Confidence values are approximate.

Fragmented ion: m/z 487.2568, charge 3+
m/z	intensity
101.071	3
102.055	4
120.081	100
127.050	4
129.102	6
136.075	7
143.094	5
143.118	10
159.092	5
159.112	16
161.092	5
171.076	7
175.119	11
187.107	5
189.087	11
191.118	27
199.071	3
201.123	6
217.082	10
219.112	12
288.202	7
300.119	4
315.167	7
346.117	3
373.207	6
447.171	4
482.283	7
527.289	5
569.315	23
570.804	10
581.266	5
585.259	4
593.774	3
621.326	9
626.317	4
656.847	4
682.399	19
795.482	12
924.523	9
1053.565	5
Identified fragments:
- 102.055: immonium E
- 120.081: immonium F
- 161.092: internal-TS-CO
- 171.076: internal-TS-H2O
- 175.119: y1
- 189.087: internal-TS
- 191.118: a2
- 199.071: internal-SE-H2O
- 201.123: internal-LS
- 217.082: internal-SE
- 219.112: b2
- 288.202: y2
- 447.171: internal-TSEE
- 482.283: y3
- 527.289: y8++
- 569.315: y4
- 570.804: y9++
- 621.326: y10++
- 656.847: y11++
- 682.399: y5
- 795.482: y6
- 924.523: y7
- 1053.565: y8
Best candidate: FATSEELLSH(cam)LR
Match probability: 90%
Modifications: carbamidomethylation on H10
Chemical formula: C64H102N18O21
Theoretical neutral mass: 1458.7467 Da
Error: +1.3 ppm
Matched intensity: 76%
Bonds covered: 11 of 11
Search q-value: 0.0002

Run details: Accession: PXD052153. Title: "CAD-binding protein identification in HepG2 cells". Sample species: Homo sapiens. Sample details: strain: HepG2; material: cell lysate; genotype: stable expression of FLAG-tagged CAD; treatment: pull-down with bait FLAG-CAD; extract: anti-FLAG M2 affinity purification, on-bead tryptic digest. Cleaved with trypsin. The measurements used Q Exactive as the mass spectrometer and HCD for fragmentation.